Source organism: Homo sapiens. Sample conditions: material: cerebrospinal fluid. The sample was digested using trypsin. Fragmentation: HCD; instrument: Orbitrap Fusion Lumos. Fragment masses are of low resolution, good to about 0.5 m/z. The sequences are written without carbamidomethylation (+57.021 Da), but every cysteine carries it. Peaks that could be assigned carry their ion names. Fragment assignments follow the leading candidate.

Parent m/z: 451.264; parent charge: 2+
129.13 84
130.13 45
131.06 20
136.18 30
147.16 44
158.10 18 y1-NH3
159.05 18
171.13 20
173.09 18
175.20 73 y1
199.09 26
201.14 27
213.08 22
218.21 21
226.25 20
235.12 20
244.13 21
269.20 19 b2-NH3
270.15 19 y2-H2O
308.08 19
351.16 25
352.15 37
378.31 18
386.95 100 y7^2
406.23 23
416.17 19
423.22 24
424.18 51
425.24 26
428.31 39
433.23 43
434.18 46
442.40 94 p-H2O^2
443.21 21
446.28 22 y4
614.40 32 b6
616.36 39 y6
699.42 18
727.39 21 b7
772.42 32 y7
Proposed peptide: ERGLSAIR
Probability correct: 95%
Next best: -
Modifications: none
Formula: C37H68N14O12
Monoisotopic mass: 900.5141 Da
Bond coverage: 5 of 7
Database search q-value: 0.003
Order taken from the database: G3-L4, S5-A6